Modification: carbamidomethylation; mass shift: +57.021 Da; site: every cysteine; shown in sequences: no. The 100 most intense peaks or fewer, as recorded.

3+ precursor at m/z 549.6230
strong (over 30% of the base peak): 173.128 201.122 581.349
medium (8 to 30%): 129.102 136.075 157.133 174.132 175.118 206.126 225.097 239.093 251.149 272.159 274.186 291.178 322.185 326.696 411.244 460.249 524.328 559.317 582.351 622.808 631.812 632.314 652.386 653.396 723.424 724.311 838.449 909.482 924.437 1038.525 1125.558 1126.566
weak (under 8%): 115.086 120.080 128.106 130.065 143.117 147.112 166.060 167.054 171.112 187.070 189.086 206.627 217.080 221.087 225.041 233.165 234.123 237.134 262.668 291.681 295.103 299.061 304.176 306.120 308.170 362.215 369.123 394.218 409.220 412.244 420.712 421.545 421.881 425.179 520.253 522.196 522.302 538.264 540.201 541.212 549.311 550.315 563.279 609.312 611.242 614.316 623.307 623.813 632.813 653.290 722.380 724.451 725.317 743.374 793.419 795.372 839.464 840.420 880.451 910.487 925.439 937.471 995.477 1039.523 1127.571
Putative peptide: TVAIHSEADAAGLHVR (99%)
Modifications: none; Theoretical neutral mass: 1645.8536 Da; Matched intensity: 70%; Cleavages seen: 14 of 15; Precursor neutral mass: 1645.847 Da
Marked peaks: 175.118 -> y1 | 274.186 -> y2 | 411.244 -> y3 | 206.126 -> y3(2+) | 524.328 -> y4 | 262.668 -> y4(2+) | 581.349 -> y5 | 291.178 -> y5(2+) | 652.386 -> y6 | 326.696 -> y6(2+) | 723.424 -> y7 | 362.215 -> y7(2+) | 838.449 -> y8 | 909.482 -> y9 | 1038.525 -> y10 | 1125.558 -> y11 | 563.279 -> y11(2+) | 631.812 -> y12(2+) | 201.122 -> b2 | 272.159 -> b3 | 522.302 -> b5 | 924.437 -> b9 | 995.477 -> b10 | 394.218 -> y3-NH3 | 622.808 -> y12-H2O(2+) | 173.128 -> a2 | 143.117 -> internal VA-CO | 171.112 -> internal VA | 187.070 -> internal AD | 189.086 -> internal SE-CO | 217.080 -> internal SE | 225.097 -> internal HS | 237.134 -> internal HV | 251.149 -> internal IH | 308.170 -> internal GLH | 322.185 -> internal AIH | 409.220 -> internal AIHS | 425.179 -> internal HSEA | 174.132 -> a2+i | 206.627 -> y3(2+)+i | 291.681 -> y5(2+)+i | 412.244 -> y3+i | 582.351 -> y5+i | 623.307 -> y12-H2O(2+)+i | 623.813 -> y12-H2O(2+)+2i | 632.314 -> y12(2+)+i | 632.813 -> y12(2+)+2i | 910.487 -> y9+i | 925.439 -> b9+i | 1039.523 -> y10+i | 1126.566 -> y11+i | 1127.571 -> y11+2i

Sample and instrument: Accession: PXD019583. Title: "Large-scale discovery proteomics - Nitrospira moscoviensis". organism=Nitrospira moscoviensis. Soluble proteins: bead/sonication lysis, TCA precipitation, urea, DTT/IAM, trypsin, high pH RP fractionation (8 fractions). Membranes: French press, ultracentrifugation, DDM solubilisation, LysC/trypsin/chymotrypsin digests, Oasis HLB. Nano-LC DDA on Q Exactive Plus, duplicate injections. Recorded for this sample: run type: fraction series; strain: M-1; genome: NZ_CP011801.1; material: cells; medium: NOB mineral salts medium with nitrite; setting: membrane bioreactor, steady state; extract: soluble protein fraction, high pH reversed-phase fractionated; fraction: high pH fraction 3. Protein cleavage by trypsin.